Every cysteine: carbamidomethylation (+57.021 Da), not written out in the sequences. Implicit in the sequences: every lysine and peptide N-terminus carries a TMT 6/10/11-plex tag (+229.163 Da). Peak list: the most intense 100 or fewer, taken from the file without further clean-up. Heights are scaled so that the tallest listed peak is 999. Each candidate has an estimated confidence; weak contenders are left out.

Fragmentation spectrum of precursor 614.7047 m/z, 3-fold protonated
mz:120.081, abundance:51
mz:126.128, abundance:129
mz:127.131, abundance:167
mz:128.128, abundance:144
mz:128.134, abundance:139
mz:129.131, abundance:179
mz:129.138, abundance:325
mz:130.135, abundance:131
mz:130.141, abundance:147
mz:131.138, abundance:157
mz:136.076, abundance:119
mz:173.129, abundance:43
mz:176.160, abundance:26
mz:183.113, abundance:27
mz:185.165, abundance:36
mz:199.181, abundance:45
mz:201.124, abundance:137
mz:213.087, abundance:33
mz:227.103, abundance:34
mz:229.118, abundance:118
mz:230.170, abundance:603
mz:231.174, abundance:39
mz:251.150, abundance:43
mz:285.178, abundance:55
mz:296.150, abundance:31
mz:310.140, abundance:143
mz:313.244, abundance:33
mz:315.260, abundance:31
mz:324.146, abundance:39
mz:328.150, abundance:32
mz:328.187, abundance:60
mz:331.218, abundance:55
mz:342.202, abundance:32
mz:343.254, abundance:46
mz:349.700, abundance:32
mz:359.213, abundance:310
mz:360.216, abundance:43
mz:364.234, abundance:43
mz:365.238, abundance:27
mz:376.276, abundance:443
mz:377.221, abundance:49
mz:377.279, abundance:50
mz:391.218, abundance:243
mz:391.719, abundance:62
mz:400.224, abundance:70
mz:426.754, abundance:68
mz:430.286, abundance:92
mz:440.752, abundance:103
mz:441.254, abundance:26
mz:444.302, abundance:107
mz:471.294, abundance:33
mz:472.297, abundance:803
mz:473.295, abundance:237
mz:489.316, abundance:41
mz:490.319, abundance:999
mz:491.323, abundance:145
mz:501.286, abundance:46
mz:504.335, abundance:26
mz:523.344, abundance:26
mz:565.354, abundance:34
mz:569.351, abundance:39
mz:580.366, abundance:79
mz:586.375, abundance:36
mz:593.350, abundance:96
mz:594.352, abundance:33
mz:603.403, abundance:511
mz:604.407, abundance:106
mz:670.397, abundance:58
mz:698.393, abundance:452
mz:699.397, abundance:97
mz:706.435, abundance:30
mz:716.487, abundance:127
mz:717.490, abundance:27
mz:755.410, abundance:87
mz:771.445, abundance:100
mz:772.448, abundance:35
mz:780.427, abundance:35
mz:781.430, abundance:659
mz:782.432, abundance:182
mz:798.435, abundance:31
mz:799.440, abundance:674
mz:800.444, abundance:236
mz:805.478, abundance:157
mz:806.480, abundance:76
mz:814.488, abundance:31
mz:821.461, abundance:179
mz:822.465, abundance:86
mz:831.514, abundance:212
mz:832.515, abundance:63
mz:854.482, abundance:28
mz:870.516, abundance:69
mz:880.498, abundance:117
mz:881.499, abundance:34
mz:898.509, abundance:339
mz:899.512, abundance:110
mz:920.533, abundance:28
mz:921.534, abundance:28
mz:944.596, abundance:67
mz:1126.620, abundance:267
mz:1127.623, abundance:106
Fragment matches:
376.276  y(1)
490.319  y(2)
603.403  y(3)
716.487  y(4)
831.514  y(5)
944.596  y(6)
359.213  b(1)
472.297  b(2)
569.351  b(3)
698.393  b(4)
799.440  b(5)
898.509  b(6)
1126.620  b(8)
473.295  y(2)-NH3
586.375  y(3)-NH3
814.488  y(5)-NH3
781.430  b(5)-H2O
880.498  b(6)-H2O
331.218  a(1)
444.302  a(2)
670.397  a(4)
771.445  a(5)
870.516  a(6)
173.129  int. TV-CO
183.113  int. TV-H2O
201.124  int. TV
227.103  int. PE
229.118  int. ID
310.140  int. PET-H2O
328.150  int. PET
328.187  int. VID
342.202  int. IDL
230.170  whole tag
126.128  reporter
127.131  reporter
128.128  reporter
128.134  reporter
129.131  reporter
129.138  reporter
130.135  reporter
130.141  reporter
131.138  reporter
231.174  whole tag 13C
360.216  b(1) 13C
377.279  y(1) 13C
491.323  y(2) 13C
604.407  y(3) 13C
699.397  b(4) 13C
717.490  y(4) 13C
772.448  a(5) 13C
782.432  b(5)-H2O 13C
800.444  b(5) 13C
832.515  y(5) 13C
881.499  b(6)-H2O 13C
899.512  b(6) 13C
1127.623  b(8) 13C
Candidates:
#1 ELPETVIDLLNK: confident
PTMs: only the fixed ones | Molecular formula: C78[13C]8H146N16[15N]2O25 | Calculated monoisotopic mass: 1841.0916 Da | From protein: TBC domain-containing protein kinase-like protein (TBCK, Q8TEA7)

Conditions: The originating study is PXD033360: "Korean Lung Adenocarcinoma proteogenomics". The origin of the sample is Homo sapiens. Sample details: material: lung tissue; clinical group: never-smoker lung adenocarcinoma without EGFR or ALK alteration; extract: tryptic peptides, high-pH reversed-phase fraction, global proteome; fraction: 3. Proteolysis was carried out with trypsin. Peptides were fragmented with HCD and the spectra were recorded on Q Exactive.